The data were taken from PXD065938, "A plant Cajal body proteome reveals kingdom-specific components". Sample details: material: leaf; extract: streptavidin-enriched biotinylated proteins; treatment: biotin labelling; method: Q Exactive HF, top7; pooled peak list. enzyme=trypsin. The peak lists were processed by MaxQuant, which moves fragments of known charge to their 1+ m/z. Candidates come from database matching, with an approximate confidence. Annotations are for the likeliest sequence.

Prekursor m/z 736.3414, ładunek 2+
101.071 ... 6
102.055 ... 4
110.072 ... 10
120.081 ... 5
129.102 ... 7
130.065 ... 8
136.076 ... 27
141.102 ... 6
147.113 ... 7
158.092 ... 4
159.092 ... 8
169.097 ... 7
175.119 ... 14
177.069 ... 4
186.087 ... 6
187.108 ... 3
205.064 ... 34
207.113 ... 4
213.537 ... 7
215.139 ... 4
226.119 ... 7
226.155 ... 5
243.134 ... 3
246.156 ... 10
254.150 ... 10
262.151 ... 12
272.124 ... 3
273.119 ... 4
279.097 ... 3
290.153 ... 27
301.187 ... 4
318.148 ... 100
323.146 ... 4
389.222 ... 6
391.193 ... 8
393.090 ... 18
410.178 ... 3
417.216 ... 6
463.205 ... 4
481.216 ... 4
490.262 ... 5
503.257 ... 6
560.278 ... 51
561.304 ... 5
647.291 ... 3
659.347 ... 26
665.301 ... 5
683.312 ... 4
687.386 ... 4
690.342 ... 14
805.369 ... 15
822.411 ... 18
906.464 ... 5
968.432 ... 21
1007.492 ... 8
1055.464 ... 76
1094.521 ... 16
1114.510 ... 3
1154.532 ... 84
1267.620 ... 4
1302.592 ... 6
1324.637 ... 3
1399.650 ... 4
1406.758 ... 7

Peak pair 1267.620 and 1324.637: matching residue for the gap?
The distance between the peaks is 57.017, which fits the residue mass of glycine (G), 57.021.

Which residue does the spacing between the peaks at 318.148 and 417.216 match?
With a residue mass of 99.068, valine (V) matches the gap of 99.068.

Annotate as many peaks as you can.
y1 +R (175.119), y2 +S (262.151), y3 +E (391.193), y4 +V (490.262), y5 +A (561.304), y6 +E (690.342), y7 +D (805.369), y8 +Y (968.432), y9 +S (1055.464), y10 +V (1154.532), y11 +I (1267.620), y12 +G (1324.637), b2 +M(+15.99)G (205.064), b3 +I (318.148), b4 +V (417.216), y1-NH3 (158.092), b3-CH4SO (254.150), a2 (177.069), a3 (290.153), a4 (389.222), int. VS-H2O (169.097), int. VS (187.108), int. YD (279.097), imm. E (102.055), imm. Y (136.076)

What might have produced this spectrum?
M(+15.99)GIVSYDEAVESR - 99%

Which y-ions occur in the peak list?
y1, y2, y3, y4, y5, y6, y7, y8, y9, y10, y11 and y12.

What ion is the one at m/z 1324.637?
Assignment for m/z 1324.637: y12, i.e. the last 12 residues (GIVSYDEAVESR), charge 1+.

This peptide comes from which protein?
Uncharacterized protein LOC104248985 (LOC104248985, A0A1U7YHS0, Nicotiana sylvestris), residues 240 to 252.

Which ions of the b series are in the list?
b2, b3 and b4.